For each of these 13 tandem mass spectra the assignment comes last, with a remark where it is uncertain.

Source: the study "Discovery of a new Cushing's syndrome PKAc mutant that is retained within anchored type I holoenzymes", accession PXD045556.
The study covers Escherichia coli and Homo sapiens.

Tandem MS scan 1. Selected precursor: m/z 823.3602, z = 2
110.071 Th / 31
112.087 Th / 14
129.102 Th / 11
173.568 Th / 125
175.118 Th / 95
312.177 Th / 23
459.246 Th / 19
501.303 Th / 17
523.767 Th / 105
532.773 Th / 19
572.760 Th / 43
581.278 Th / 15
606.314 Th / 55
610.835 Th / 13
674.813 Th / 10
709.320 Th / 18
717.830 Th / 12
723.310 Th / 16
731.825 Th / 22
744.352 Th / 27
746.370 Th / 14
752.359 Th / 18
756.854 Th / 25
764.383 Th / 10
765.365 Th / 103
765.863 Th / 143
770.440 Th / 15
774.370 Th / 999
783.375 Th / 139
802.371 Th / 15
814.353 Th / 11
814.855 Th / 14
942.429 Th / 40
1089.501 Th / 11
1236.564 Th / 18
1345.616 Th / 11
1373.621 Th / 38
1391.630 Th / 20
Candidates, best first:
- LSGEDSGRGT[+79.9663]FFHR (50%)
- LSGEDS[+79.9663]GRGTFFHR (50%)
Observed mass: 1644.706 Da
Peak identities for the leading candidate: immonium H 110.071 | immonium R-NH3 112.087 | y1 175.118 | y2 312.177 | y3 459.246 | y9-H3PO4^2+ 523.767 | y9^2+ 572.760 | y10-H3PO4^2+ 581.278 | y4 606.314 | y13-H3PO4^2+ 717.830 | y12^2+ 723.310 | y6-H3PO4 746.370 | precursor-H3PO4^2+ 774.370 | b8 802.371 | precursor-H2O^2+ 814.353 | precursor-NH3^2+ 814.855 | b10-H3PO4 942.429 | b11-H3PO4 1089.501 | b12-H3PO4 1236.564 | b13-H3PO4 1373.621

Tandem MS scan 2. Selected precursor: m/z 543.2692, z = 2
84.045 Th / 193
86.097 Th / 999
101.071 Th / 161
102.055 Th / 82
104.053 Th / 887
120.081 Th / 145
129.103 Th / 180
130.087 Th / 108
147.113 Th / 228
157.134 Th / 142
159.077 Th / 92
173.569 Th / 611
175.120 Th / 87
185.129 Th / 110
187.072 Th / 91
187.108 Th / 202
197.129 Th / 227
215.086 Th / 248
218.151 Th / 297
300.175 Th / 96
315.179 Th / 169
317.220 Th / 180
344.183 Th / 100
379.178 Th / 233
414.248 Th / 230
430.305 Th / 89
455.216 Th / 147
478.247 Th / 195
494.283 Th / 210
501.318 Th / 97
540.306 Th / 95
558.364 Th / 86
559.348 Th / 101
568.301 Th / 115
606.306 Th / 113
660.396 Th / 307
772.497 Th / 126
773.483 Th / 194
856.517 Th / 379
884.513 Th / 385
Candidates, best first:
- MT[+79.9663]LTEIVAK (99%)
Precursor error: -0.1 ppm; Observed mass: 1084.524 Da; Residues the ladder does not order: M1-T2
Peak identities: immonium E-H2O 84.045 | immonium L/I 86.097 | immonium E 102.055 | immonium M 104.053 | y1-H2O 129.103 | y1-NH3 130.087 | y1 147.113 | b2-H3PO4 215.086 | y2 218.151 | y3 317.220 | int LTE 344.183 | y4 430.305 | precursor-H3PO4^2+ 494.283 | y5 559.348 | y6 660.396 | y7 773.483 | y8-H3PO4 856.517

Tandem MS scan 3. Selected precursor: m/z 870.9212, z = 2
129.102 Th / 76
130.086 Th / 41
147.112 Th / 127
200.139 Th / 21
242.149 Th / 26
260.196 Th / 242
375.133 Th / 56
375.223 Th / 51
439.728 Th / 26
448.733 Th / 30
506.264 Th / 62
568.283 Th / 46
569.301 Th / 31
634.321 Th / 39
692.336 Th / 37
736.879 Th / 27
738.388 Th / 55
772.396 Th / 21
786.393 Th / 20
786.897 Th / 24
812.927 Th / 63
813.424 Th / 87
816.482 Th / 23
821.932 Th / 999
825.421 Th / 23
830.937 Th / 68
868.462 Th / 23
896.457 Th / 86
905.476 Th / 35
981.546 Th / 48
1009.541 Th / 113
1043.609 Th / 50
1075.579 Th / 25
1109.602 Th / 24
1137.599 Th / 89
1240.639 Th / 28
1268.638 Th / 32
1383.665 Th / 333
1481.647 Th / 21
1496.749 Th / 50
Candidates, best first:
- VAGS[+79.9663]RDGISALQMDIK (99%)
Precursor error: +0.1 ppm; Observed mass: 1739.828 Da; Residues the ladder does not order: V1-D6, G7-I8, S9-L11
Peak identities: y1-H2O 129.102 | y1-NH3 130.086 | y1 147.112 | a3 200.139 | int LQ 242.149 | y2 260.196 | int QMD 375.133 | y3 375.223 | b10-H3PO4^2+ 448.733 | y4 506.264 | b6-H3PO4 568.283 | b12-H3PO4^2+ 569.301 | y5 634.321 | b14-H3PO4^2+ 692.336 | y14-H3PO4^2+ 736.879 | b8-H3PO4 738.388 | y15-H3PO4^2+ 772.396 | precursor-H3PO4^2+ 821.932 | b9-H3PO4 825.421 | b10-H3PO4 896.457 | y8 905.476 | b11-H3PO4 1009.541 | y10 1075.579 | b12-H3PO4 1137.599 | b13-H3PO4 1268.638 | b14-H3PO4 1383.665 | b14 1481.647 | b15-H3PO4 1496.749

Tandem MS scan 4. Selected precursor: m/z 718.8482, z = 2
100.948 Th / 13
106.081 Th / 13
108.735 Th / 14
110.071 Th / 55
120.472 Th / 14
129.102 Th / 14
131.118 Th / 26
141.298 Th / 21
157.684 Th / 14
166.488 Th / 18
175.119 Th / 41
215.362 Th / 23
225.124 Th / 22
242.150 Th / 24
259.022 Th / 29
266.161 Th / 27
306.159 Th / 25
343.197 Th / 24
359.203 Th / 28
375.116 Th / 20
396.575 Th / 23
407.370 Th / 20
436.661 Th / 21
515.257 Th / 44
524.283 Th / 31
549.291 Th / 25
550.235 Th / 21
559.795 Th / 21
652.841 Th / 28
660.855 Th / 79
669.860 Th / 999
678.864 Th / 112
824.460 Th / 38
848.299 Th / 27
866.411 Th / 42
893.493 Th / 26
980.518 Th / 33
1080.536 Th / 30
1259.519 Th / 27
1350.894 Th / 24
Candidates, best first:
- LQTLPRDSS[+79.9663]PSR (55%)
- LQTLPRDS[+79.9663]SPSR (30%)
Observed mass: 1435.682 Da
Peak identities for the leading candidate: y1 175.119 | b2-NH3 225.124 | b2 242.150 | b3 343.197 | y3 359.203 | y5-H3PO4 515.257 | y10-H3PO4^2+ 549.291 | precursor-H3PO4^2+ 669.860 | b7 824.460 | b9-H3PO4 980.518

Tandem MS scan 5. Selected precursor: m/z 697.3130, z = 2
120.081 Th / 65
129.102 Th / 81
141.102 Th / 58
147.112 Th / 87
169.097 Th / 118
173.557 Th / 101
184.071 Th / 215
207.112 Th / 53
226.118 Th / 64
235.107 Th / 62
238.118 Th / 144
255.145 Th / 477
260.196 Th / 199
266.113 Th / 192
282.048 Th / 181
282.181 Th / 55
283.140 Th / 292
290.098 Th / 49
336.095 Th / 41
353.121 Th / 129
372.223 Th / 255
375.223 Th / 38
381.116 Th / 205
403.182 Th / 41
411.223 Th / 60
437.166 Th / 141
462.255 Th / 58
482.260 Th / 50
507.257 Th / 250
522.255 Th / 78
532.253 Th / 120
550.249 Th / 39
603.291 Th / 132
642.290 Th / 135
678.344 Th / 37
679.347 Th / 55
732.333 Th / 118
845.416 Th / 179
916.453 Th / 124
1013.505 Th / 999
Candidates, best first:
- S[+79.9663]NVPALEAC[+57.0215]PQK (99%)
Precursor error: +0.4 ppm; Observed mass: 1392.611 Da; Residues the ladder does not order: S1-N2, P10-Q11
Peak identities: y1-H2O 129.102 | int PA-CO 141.102 | y1 147.112 | int PA 169.097 | b2-H3PO4 184.071 | int PQ 226.118 | b2 282.048 | int PAL 282.181 | b3-H3PO4 283.140 | a3 353.121 | y3 372.223 | b3 381.116 | int PALE 411.223 | int PALEA 482.260 | y9^2+ 507.257 | y4 532.253 | y5 603.291 | int PALEAC[+57.0215] 642.290 | y6 732.333 | y7 845.416 | y8 916.453 | y9 1013.505

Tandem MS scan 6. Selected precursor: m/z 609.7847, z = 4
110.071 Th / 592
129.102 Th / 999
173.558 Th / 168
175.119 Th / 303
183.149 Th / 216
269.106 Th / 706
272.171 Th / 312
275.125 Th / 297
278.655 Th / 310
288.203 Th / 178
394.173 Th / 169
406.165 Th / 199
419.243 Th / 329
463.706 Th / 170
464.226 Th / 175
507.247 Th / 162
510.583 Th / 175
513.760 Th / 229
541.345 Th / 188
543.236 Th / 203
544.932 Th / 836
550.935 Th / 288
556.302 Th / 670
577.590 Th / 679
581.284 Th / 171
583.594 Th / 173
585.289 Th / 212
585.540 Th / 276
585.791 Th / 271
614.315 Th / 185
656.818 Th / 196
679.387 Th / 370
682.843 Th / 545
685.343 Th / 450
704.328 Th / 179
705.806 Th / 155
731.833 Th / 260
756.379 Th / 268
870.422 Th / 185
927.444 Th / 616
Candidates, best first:
- KVEADC[+57.0215]RAT[+79.9663]LGEVGNAEHMLR (99%)
Precursor error: +0.4 ppm; Observed mass: 2435.110 Da; Residues the ladder does not order: K1-E12
Peak identities: immonium H 110.071 | y1 175.119 | y4^2+ 278.655 | y2 288.203 | y3 419.243 | y8^2+ 464.226 | b9-H3PO4^2+ 507.247 | y9^2+ 513.760 | y4 556.302 | precursor-H3PO4^4+ 585.289 | precursor-H3PO4^4+ iso1 585.540 | precursor-H3PO4^4+ iso2 585.791 | b12-H3PO4^2+ 656.818 | y5 685.343 | b12^2+ 705.806 | y6 756.379 | y7 870.422 | y8 927.444

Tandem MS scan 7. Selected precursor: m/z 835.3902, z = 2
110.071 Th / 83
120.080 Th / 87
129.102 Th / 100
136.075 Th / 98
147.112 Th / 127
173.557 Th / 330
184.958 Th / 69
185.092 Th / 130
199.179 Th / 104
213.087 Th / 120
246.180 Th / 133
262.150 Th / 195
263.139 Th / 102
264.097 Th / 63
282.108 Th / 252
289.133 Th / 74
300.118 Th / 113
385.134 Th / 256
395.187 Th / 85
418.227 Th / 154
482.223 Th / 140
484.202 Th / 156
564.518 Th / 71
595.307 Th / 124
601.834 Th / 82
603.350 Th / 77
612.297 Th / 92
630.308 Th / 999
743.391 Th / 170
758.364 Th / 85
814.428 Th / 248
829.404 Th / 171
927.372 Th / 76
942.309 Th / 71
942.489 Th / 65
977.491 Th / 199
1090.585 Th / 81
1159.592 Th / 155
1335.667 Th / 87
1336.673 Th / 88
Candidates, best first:
- DPSLS[+79.9663]LYAIPDGDVK (95%)
Precursor error: +0.6 ppm; Observed mass: 1668.766 Da; Residues the ladder does not order: D1-P2, L4-L6, P10-D11, G12-D13
Peak identities: y1-H2O 129.102 | immonium Y 136.075 | y1 147.112 | a2 185.092 | b2 213.087 | y2 246.180 | b3-H2O 282.108 | b3 300.118 | int PDGD 385.134 | b4-H2O 395.187 | y4 418.227 | b5-H3PO4 482.223 | int PDGDV 484.202 | b6-H3PO4 595.307 | y6-H2O 612.297 | y6 630.308 | y7 743.391 | b7-H3PO4 758.364 | y8 814.428 | b8-H3PO4 829.404 | b9-H3PO4 942.489 | y9 977.491 | y11-H3PO4 1159.592

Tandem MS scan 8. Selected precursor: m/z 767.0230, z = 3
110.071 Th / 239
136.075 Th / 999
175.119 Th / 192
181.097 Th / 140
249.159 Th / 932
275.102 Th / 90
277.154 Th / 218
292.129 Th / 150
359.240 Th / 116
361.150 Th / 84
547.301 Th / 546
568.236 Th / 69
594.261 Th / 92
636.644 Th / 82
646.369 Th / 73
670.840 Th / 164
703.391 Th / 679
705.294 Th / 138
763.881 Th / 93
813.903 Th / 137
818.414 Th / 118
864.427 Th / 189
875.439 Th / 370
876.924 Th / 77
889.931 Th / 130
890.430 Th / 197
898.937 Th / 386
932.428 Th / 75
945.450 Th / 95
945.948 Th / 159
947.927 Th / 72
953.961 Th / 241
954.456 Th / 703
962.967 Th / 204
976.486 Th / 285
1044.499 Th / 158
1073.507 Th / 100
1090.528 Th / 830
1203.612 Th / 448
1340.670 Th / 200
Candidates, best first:
- IYQS[+79.9663]TTNAHINTGDGVGMAIR (90%)
- IYQST[+79.9663]TNAHINTGDGVGMAIR (10%)
Precursor error: +0.3 ppm; Observed mass: 2298.047 Da; Residues the ladder does not order: I1-Y2, T6-A8, G17-M18, A19-I20
Peak identities for the leading candidate: immonium H 110.071 | immonium Y 136.075 | y1 175.119 | a2 249.159 | b2 277.154 | int YQ 292.129 | y3 359.240 | y5 547.301 | y6 646.369 | y13^2+ 670.840 | y7 703.391 | y16^2+ 813.903 | y8 818.414 | y17^2+ 864.427 | y9 875.439 | y18-H3PO4^2+ 898.937 | y18^2+ 947.927 | y19-H3PO4^2+ 962.967 | y10 976.486 | y20-H3PO4^2+ 1044.499 | y11-NH3 1073.507 | y11 1090.528 | y12 1203.612 | y13 1340.670

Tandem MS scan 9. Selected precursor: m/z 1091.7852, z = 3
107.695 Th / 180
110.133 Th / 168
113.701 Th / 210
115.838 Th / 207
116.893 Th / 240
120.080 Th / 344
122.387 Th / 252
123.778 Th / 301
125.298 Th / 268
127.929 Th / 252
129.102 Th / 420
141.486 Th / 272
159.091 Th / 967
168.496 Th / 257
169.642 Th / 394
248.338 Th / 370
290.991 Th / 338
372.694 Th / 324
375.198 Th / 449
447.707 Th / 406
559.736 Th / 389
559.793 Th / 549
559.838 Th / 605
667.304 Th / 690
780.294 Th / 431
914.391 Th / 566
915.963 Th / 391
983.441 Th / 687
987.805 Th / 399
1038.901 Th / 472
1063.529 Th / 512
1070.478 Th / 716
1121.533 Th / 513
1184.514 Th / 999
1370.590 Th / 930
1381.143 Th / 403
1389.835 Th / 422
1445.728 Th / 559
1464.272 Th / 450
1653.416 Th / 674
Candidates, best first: unassigned
Observed mass: 3272.334 Da

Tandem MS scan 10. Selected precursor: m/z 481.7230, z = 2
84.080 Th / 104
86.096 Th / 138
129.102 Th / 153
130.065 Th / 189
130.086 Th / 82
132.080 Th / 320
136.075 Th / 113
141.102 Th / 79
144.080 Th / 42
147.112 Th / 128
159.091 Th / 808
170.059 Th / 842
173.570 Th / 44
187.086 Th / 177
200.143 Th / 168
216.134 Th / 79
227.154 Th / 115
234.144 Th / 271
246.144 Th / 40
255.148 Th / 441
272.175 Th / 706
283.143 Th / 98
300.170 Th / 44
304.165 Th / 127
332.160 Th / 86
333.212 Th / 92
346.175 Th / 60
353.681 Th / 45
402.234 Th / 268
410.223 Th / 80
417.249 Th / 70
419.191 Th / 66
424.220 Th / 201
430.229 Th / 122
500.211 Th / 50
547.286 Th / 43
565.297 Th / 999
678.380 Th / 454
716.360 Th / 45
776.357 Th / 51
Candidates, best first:
- WIYS[+79.9663]VSK (99%)
Precursor error: +0.4 ppm; Observed mass: 961.431 Da; Residues the ladder does not order: none
Peak identities: immonium K-NH3 84.080 | immonium L/I 86.096 | y1-H2O 129.102 | y1-NH3 130.086 | immonium Y 136.075 | y1 147.112 | immonium W 159.091 | y2-H2O 216.134 | y2 234.144 | a2 272.175 | b2 300.170 | y3 333.212 | y4-H3PO4 402.234 | y4 500.211 | y5-H3PO4 565.297 | y6-H3PO4 678.380 | y6 776.357

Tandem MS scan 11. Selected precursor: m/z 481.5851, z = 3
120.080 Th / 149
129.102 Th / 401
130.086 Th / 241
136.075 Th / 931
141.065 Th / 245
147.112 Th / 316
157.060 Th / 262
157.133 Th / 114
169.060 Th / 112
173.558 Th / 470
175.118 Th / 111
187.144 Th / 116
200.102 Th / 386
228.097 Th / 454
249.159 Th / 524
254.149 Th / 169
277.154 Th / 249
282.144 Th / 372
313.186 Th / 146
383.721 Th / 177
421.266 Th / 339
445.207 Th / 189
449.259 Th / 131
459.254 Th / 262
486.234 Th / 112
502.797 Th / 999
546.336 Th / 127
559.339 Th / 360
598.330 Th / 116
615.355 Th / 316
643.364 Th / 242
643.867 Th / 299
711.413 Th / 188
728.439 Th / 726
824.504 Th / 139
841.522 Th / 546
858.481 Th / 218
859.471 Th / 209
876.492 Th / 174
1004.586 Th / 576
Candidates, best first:
- SS[+79.9663]AIYLLRPTNK (60%)
- S[+79.9663]SAIYLLRPTNK (40%)
Observed mass: 1441.733 Da
Peak identities for the leading candidate: y1-H2O 129.102 | y1-NH3 130.086 | immonium Y 136.075 | y1 147.112 | b2-H3PO4 157.060 | b3-H3PO4 228.097 | int IY-CO 249.159 | int IY 277.154 | y7^2+ 421.266 | y4 459.254 | y8^2+ 502.797 | int YLLR 546.336 | y9^2+ 559.339 | y5-NH3 598.330 | y5 615.355 | y6-NH3 711.413 | y6 728.439 | y7-NH3 824.504 | y7 841.522 | y8 1004.586

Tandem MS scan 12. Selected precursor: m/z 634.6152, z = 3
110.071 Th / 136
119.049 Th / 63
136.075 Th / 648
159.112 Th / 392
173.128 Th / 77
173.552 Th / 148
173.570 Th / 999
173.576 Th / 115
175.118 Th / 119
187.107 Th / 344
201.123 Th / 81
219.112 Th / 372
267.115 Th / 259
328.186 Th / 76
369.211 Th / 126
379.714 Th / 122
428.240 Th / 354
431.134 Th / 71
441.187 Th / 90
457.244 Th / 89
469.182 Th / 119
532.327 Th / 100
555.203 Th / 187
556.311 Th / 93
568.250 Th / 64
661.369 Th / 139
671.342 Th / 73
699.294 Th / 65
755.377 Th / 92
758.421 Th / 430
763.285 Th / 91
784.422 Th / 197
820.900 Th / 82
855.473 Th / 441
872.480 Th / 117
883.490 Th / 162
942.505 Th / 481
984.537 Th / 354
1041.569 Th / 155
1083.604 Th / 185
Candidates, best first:
- YMS[+79.9663]FDHVSPPEMLLR (99%)
Precursor error: -0.8 ppm; Observed mass: 1900.824 Da; Residues the ladder does not order: Y1-H6, M12-L14
Peak identities: immonium H 110.071 | immonium Y 136.075 | int VS-CO 159.112 | y1 175.118 | int VS 187.107 | a2 267.115 | y6^2+ 379.714 | y7^2+ 428.240 | b6^2+ 431.134 | y4 532.327 | y5 661.369 | y13-H3PO4^2+ 755.377 | y6 758.421 | b6-H3PO4 763.285 | y14-H3PO4^2+ 820.900 | y7 855.473 | y8 942.505 | y9 1041.569

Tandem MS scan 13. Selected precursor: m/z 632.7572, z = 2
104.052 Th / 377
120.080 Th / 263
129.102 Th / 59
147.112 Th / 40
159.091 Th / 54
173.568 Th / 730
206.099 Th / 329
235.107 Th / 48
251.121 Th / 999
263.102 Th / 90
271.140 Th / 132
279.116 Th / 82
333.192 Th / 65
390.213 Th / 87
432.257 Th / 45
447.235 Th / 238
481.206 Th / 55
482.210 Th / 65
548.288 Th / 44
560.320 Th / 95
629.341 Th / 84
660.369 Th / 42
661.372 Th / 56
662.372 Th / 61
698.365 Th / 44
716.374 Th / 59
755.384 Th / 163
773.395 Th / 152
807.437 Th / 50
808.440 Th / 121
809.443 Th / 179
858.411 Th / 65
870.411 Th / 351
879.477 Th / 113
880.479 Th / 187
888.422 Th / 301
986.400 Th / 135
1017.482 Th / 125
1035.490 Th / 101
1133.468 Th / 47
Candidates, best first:
- MFDGSS[+79.9663]IGGWK (75%)
- MFDGS[+79.9663]SIGGWK (20%)
Observed mass: 1263.500 Da
Peak identities for the leading candidate: immonium M 104.052 | immonium F 120.080 | y1-H2O 129.102 | y1 147.112 | immonium W 159.091 | int FD-CO 235.107 | a2 251.121 | int FD 263.102 | b2 279.116 | y2 333.192 | y3 390.213 | y4 447.235 | y5 560.320 | y6-H3PO4 629.341 | y7-H3PO4 716.374 | y8-H3PO4 773.395 | y9-H3PO4 888.422 | y9 986.400 | y10-H3PO4 1035.490 | y10 1133.468